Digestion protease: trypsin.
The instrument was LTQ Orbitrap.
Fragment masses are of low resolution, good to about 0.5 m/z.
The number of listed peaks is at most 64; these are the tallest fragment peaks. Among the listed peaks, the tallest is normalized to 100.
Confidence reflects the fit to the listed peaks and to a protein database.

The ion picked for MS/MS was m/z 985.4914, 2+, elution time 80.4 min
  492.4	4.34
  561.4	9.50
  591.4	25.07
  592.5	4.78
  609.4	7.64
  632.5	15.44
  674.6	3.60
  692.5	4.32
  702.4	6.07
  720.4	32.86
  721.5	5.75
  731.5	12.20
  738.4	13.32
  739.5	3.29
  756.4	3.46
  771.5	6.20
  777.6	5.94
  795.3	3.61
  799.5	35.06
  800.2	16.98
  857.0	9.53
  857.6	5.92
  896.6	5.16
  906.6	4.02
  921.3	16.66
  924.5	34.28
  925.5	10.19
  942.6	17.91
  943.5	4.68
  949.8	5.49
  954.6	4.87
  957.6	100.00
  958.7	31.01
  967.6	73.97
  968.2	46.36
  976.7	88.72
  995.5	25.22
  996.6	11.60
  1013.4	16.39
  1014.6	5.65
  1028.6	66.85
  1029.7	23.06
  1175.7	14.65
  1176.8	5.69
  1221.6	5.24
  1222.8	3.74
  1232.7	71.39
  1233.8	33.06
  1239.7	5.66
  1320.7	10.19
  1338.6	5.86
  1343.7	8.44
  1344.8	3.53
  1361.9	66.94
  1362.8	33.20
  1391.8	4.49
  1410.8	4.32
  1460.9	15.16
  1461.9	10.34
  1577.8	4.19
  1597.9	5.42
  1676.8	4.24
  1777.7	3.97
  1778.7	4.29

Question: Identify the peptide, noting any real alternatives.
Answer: EKDHVEGFAPEVAWVTR
Match probability: 0.99

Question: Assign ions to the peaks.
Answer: 957.6 [y8]; 976.7 [prec-H2O 2+]; 1232.7 [y11]; 1361.9 [y12]; 1028.6 [y9]; 799.5 [y14 2+]; 924.5 [b8-H2O]; 1362.8 [y12 isotope]; 1233.8 [y11 isotope]; 720.4 [b6-H2O]; 958.7 [y8 isotope]; 995.5 [b9-H2O]; 591.4 [b5-H2O]; 1029.7 [y9 isotope]; 942.6 [b8]; 921.3 [y16 2+]; 1013.4 [b9]; 632.5 [y5]; 1460.9 [y13]; 1175.7 [y10]; 738.4 [b6]; 731.5 [y6]; 996.6 [b9-H2O isotope]; 1461.9 [y13 isotope]; 1320.7 [b12-H2O]; 857.0 [y15 2+]; 561.4 [y4]; 1343.7 [y12-H2O]; 609.4 [b5]; 777.6 [b7-H2O]; 1338.6 [b12]; 1176.8 [y10 isotope]; 1239.7 [b11]; 1014.6 [b9 isotope]; 1597.9 [y14]; 1221.6 [b11-H2O]; 943.5 [b8 isotope]; 1391.8 [b13-H2O]; 492.4 [b4-H2O]; 1676.8 [b15-H2O]; 1577.8 [b14-H2O]; 795.3 [b7]; 739.5 [b6 isotope]

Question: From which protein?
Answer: Putative proline--tRNA ligase YHR020W (YHR020W, P38708), residues 261 to 277.

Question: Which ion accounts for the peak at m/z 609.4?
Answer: At m/z 609.4 the ion is b5, which denotes the first 5 residues (EKDHV), charge 1+.